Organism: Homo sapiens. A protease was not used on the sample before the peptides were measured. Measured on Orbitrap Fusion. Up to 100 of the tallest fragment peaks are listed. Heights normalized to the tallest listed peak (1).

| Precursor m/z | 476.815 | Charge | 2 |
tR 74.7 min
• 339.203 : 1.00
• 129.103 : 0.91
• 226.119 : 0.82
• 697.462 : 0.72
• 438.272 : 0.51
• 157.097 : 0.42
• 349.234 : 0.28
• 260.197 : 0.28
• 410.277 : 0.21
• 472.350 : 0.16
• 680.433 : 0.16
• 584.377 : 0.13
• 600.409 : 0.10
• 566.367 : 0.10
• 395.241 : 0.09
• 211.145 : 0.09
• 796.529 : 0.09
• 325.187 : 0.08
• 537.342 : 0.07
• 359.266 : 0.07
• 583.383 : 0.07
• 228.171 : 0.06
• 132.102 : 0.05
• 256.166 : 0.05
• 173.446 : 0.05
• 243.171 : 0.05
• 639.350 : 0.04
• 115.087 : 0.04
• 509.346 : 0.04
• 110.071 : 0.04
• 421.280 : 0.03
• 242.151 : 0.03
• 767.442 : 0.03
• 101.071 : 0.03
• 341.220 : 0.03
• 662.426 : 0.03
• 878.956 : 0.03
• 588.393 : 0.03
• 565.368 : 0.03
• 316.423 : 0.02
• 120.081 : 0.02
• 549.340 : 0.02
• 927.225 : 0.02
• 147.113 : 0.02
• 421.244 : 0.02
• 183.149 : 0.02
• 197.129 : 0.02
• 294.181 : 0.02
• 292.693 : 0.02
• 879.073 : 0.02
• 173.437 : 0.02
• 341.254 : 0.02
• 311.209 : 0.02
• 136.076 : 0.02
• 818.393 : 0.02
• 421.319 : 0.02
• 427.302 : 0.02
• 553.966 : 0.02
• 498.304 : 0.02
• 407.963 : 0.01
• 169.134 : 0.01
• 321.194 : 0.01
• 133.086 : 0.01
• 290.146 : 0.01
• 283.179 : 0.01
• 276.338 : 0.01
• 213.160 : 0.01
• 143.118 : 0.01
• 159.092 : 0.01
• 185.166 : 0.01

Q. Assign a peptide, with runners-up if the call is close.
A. GVVPQLVKL (very strong)

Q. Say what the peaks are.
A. 132.10 y1, 260.20 y2, 359.27 y3, 472.35 y4, 600.41 y5, 697.46 y6, 349.23 y6(2+), 796.53 y7, 157.10 b2, 256.17 b3, 243.17 y2-17, 341.25 y3-18, 583.38 y5-17, 680.43 y6-17, 129.10 a2, 228.17 a3, 169.13 int VP-28, 185.17 int LV-28, 197.13 int VP, 213.16 int LV, 226.12 int PQ, 242.15 int QL, 325.19 int VPQ, 339.20 int PQL, 341.22 int QLV, 438.27 int VPQL, 566.37 int PQLVK, 101.07 Q immonium